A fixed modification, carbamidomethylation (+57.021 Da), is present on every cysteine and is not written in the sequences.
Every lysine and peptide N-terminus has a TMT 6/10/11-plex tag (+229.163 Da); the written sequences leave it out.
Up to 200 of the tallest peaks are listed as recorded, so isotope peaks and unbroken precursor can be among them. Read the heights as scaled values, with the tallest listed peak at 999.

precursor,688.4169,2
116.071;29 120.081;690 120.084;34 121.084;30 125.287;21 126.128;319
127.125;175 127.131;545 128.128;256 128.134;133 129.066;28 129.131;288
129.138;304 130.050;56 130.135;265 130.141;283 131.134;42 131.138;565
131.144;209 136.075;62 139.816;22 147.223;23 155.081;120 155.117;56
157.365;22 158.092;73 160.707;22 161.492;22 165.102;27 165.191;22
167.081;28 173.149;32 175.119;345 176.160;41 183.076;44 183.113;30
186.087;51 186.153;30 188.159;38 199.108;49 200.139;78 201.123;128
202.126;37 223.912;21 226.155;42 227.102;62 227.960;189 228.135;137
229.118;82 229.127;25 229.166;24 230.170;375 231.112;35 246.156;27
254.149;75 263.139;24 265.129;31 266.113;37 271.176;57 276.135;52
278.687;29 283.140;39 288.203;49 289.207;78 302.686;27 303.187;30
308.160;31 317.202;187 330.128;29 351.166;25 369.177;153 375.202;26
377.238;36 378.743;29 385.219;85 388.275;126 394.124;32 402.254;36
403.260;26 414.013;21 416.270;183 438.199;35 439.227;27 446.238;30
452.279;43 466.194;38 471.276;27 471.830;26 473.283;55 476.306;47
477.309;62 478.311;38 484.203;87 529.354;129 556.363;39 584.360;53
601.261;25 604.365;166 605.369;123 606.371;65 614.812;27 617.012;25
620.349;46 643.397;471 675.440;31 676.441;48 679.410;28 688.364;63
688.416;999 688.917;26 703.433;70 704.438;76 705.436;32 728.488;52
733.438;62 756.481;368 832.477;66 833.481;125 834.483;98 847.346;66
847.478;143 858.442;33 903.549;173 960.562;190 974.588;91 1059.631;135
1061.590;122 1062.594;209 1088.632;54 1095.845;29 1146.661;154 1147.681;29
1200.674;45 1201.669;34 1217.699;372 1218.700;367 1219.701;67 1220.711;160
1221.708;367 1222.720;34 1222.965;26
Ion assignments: {"688.416": "p++", "120.081": "imm. F", "131.138": "tag reporter", "127.131": "tag reporter", "643.397": "b_4", "230.170": "intact tag", "756.481": "b_5", "175.119": "y_1", "126.128": "tag reporter", "129.138": "tag reporter", "129.131": "tag reporter", "130.141": "tag reporter", "130.135": "tag reporter", "128.128": "tag reporter", "131.144": "tag reporter", "960.562": "y_8", "317.202": "b_1", "416.270": "b_2", "127.125": "tag reporter", "903.549": "b_6", "847.478": "y_7", "228.135": "internal-LN", "1059.631": "y_9", "128.134": "tag reporter", "529.354": "b_3", "388.275": "a_2", "974.588": "b_7", "385.219": "y_3-NH3", "200.139": "internal-LN-CO", "289.207": "a_1", "158.092": "y_1-NH3", "733.438": "y_6", "271.176": "y_2-NH3", "473.283": "y_4", "1088.632": "b_8", "728.488": "a_5", "186.087": "internal-AN", "288.203": "y_2", "620.349": "y_5", "131.134": "tag reporter", "446.238": "internal-NLFA", "121.084": "imm. F 13C", "679.410": "p-H2O++", "375.202": "internal-NLF", "688.917": "p++ 13C"}
Possible sequences:
- SVLNLFANIR, 99%
Elemental formula: C60[13C]4H107N16[15N]O16
Backbone bonds with an ion: 9 of 9
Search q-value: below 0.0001
Species: Drosophila melanogaster
Observed mass: 1374.819 Da
Order not fixed by the main ion series: none

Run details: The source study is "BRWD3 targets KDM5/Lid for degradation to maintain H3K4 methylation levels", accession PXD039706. Sample organism: Drosophila melanogaster. Conditions of this sample: material: embryos; time: 18-24 h after egg laying; extract: anti-HA immunoprecipitation; mixed conditions: BRWD3-HA IP and Oregon-R control IP, 3 replicates each. The peptides result from digestion with trypsin. Fragment spectra were generated by HCD and measured on Orbitrap Fusion.